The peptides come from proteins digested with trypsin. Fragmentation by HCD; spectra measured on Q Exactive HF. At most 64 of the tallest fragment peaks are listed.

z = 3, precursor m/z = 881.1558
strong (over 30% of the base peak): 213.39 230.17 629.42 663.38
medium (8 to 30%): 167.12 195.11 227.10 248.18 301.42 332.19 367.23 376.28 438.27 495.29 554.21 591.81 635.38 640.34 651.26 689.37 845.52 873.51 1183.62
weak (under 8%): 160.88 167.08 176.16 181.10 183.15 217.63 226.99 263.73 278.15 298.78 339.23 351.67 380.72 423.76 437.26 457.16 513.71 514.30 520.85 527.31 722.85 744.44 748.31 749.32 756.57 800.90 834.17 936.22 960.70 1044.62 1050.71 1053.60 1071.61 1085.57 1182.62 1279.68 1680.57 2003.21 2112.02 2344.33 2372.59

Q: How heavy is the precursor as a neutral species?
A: Multiplying (m/z − 1.00728) by 3 gives a neutral mass of 2640.446 Da.

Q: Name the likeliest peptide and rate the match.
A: (+229.16)-HAGPAPIPTPPPPPPEDDPGVK(+229.16), secure

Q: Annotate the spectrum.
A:
- 376.28: y1
- 629.42: y4
- 744.44: y5
- 1085.57: y8
- 1182.62: y9
- 591.81: y9++
- 1279.68: y10
- 640.34: y10++
- 367.23: b1
- 438.27: b2
- 495.29: b3
- 663.38: b5
- 332.19: b5++
- 380.72: b6++
- 873.51: b7
- 437.26: b7++
- 1071.61: b9
- 1053.60: b9-H2O
- 527.31: b9-H2O++
- 339.23: a1
- 635.38: a5
- 845.52: a7
- 167.12: int(PP-CO)
- 195.11: int(PP)
- 227.10: int(PE)
- 457.16: int(PEDD)
- 554.21: int(PPEDD)
- 651.26: int(PPPEDD)
- 230.17: intact tag

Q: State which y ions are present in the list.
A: y1, y4, y5, y8, y9 and y10.

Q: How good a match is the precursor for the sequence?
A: Computed m/z 881.1512, giving +5.2 ppm error.

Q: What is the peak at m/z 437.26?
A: m/z 437.26 is due to b7++, that is, the first 7 residues (HAGPAPI), charge 2+.